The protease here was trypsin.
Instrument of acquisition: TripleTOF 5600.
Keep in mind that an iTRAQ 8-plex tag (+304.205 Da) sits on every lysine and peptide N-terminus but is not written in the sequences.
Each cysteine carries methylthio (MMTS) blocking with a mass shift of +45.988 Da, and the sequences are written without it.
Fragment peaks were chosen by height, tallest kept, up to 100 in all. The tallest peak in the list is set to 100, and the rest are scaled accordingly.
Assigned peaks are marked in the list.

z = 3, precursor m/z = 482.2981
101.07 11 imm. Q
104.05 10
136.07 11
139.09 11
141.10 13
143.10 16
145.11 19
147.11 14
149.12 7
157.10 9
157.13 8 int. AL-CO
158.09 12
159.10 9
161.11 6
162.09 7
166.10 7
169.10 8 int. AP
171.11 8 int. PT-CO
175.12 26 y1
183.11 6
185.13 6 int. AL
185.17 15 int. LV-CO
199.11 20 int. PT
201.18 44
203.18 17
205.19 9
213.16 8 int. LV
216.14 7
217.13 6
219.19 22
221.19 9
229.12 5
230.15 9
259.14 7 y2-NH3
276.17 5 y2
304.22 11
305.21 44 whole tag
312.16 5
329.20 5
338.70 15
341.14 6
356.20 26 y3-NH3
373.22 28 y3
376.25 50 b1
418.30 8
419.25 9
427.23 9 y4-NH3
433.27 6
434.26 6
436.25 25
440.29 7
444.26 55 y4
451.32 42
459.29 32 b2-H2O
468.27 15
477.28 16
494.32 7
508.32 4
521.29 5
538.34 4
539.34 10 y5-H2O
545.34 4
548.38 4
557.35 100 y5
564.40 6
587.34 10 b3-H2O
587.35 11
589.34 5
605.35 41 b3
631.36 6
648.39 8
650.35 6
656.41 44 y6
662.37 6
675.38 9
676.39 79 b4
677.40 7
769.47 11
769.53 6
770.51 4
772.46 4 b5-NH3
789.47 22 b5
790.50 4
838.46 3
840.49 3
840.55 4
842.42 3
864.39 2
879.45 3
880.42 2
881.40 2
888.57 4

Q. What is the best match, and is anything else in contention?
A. {"ATQALVLAPTR": "confident"}

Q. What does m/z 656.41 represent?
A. What appears at m/z 656.41 is y6, namely the last 6 residues (VLAPTR), charge 1+.